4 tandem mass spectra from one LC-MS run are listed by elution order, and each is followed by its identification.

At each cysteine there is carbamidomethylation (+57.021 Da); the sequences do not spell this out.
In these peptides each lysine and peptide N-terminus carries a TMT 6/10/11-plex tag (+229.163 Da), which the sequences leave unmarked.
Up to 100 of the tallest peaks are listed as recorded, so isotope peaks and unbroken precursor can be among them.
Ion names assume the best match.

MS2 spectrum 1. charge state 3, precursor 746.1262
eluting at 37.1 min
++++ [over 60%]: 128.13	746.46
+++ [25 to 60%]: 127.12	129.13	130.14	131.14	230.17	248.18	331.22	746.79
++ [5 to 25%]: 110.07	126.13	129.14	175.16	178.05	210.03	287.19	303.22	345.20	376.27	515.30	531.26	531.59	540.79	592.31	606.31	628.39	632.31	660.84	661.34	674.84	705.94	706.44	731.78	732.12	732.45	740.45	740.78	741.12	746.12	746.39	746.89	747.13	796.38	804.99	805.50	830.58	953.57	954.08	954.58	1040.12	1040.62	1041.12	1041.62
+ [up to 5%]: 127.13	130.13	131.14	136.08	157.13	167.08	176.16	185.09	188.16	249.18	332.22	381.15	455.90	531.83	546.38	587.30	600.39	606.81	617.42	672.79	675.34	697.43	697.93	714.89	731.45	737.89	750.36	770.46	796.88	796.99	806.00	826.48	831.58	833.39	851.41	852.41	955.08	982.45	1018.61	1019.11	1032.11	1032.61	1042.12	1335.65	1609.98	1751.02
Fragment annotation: y1 (376.27); y3 (830.58); y8 2+ (705.94); y10 2+ (804.99); y13 2+ (953.57); b1 (331.22); b3 (515.30); b4 (628.39); b6 (826.48); y8-NH3 2+ (697.43); a1 (303.22); a4 (600.39); precursor-NH3 3+ (740.45); precursor 3+ (746.12); intact tag (230.17); reporter (126.13); reporter (127.12); reporter (127.13); reporter (128.13); reporter (129.13); reporter (129.14); reporter (130.13); reporter (130.14); reporter (131.14); reporter (131.14); b1 M+1 (332.22); y8-NH3 2+ M+1 (697.93); y8 2+ M+1 (706.44); precursor-NH3 3+ M+1 (740.78); precursor-NH3 3+ M+2 (741.12); y10 2+ M+1 (805.50); y10 2+ M+2 (806.00); y3 M+1 (831.58); y13 2+ M+1 (954.08); y13 2+ M+2 (954.58); y13 2+ M+3 (955.08)
Peptide call: TPSLPTPPTREPKK - highly likely, 90%
Chemical formula: C93[13C]12H177N22[15N]3O27

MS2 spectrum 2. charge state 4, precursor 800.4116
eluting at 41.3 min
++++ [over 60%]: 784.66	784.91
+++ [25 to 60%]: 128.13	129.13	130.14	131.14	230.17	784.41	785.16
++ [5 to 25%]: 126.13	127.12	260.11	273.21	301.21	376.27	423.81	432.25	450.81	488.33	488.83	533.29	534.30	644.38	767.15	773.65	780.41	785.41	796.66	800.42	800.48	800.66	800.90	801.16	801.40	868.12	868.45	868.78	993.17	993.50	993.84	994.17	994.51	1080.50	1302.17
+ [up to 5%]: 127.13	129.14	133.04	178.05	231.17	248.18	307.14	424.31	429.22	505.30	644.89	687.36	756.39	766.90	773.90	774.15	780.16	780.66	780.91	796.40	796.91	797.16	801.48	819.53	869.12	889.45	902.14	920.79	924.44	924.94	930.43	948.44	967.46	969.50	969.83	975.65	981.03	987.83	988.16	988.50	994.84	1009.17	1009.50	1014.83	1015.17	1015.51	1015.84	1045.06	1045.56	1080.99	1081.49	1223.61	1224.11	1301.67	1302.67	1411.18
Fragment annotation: y1 (376.27); y3 2+ (423.81); y4 (975.65); y4 2+ (488.33); y19 3+ (889.45); b1 (301.21); b2 (432.25); b3 (533.29); b5 (687.36); b7 (948.44); b15 2+ (924.44); b7-H2O (930.43); a1 (273.21); a3 (505.30); precursor-CH4SO 4+ (784.41); imm(C(cam)) (133.04); intact tag (230.17); reporter (126.13); reporter (127.12); reporter (127.13); reporter (128.13); reporter (129.13); reporter (129.14); reporter (130.14); reporter (131.14); intact tag M+1 (231.17); y3 2+ M+1 (424.31); y4 2+ M+1 (488.83); b3 M+1 (534.30); precursor-CH4SO 4+ M+1 (784.66); precursor-CH4SO 4+ M+2 (784.91); precursor-CH4SO 4+ M+3 (785.16); b15 2+ M+1 (924.94)
Peptide call: AMTPGCTVQACGLRDNM[Oxidation]DELKK - almost certain, 99%
Chemical formula: C124[13C]12H231N34[15N]3O42S4

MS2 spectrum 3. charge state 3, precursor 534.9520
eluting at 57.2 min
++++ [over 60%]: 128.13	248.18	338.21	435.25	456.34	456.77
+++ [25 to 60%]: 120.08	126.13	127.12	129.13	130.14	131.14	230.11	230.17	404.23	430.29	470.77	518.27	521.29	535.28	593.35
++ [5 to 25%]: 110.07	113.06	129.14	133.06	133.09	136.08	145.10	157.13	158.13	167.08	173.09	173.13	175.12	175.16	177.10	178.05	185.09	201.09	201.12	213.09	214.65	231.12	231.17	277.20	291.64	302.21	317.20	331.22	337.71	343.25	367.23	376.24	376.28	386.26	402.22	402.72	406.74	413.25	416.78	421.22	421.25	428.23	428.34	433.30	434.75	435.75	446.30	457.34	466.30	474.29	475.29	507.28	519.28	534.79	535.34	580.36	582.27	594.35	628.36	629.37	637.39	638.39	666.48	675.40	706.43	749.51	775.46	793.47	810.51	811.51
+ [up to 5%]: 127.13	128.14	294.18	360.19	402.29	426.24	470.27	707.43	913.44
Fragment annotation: y1 (175.12); y4 (582.27); y4 2+ (291.64); b1 (331.22); b2 (430.29); b3 (593.35); b4 (706.43); b5 (793.47); y3-CH4SO (421.22); y4-CH4SO (518.27); b5-H2O (775.46); a2 (402.29); imm(Y) (136.08); intact tag (230.17); reporter (126.13); reporter (127.12); reporter (127.13); reporter (128.13); reporter (128.14); reporter (129.13); reporter (129.14); reporter (130.14); reporter (131.14); intact tag M+1 (231.17); y4-CH4SO M+1 (519.28); b3 M+1 (594.35); b4 M+1 (707.43)
Peptide call: TVYLSLDPYM[Oxidation]R - highly likely, 90%
Chemical formula: C70[13C]4H116N15[15N]O21S

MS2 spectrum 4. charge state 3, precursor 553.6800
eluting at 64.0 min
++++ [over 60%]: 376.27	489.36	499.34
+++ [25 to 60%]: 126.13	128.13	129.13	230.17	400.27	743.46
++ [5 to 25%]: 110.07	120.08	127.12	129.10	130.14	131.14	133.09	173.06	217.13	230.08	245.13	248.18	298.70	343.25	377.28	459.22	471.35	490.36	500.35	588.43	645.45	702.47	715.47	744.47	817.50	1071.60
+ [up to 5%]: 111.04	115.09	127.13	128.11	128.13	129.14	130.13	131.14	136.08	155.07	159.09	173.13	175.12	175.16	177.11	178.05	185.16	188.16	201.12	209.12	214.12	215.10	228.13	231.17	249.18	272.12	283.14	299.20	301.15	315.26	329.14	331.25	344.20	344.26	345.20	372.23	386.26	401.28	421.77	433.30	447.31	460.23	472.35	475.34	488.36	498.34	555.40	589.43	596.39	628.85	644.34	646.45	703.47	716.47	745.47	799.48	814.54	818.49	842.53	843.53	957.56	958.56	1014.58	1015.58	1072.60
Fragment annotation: y1 (376.27); y2 (489.36); y3 (588.43); y4 (645.45); y5 (702.47); y6 (817.50); b1 (343.25); b2 (400.27); b3 (499.34); b4 (596.39); b5 (743.46); b6 (842.53); b7 (957.56); b8 (1014.58); b9 (1071.60); y6-H2O (799.48); a1 (315.26); a3 (471.35); a5 (715.47); a6 (814.54); internal-DG (173.06); internal-GGV (214.12); internal-VD (215.10); internal-PF-CO (217.13); internal-DGG (230.08); internal-PF (245.13); internal-VDG (272.12); internal-VDGG (329.14); internal-VPF (344.20); internal-PFVD (459.22); imm(F) (120.08); intact tag (230.17); reporter (126.13); reporter (127.12); reporter (127.13); reporter (128.13); reporter (128.13); reporter (129.13); reporter (129.14); reporter (130.13); reporter (130.14); reporter (131.14); reporter (131.14); intact tag M+1 (231.17); b1 M+1 (344.26); y1 M+1 (377.28); b2 M+1 (401.28); internal-PFVD M+1 (460.23); a3 M+1 (472.35); y2 M+1 (490.36); b3 M+1 (500.35); y3 M+1 (589.43); y4 M+1 (646.45); y5 M+1 (703.47); a5 M+1 (716.47); b5 M+1 (744.47); b5 M+2 (745.47); y6 M+1 (818.49); b6 M+1 (843.53); b7 M+1 (958.56); b8 M+1 (1015.58); b9 M+1 (1072.60)
Peptide call: IGVPFVDGGVIK - almost certain, 99%
Chemical formula: C73[13C]8H133N15[15N]2O19

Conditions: Digest: trypsin.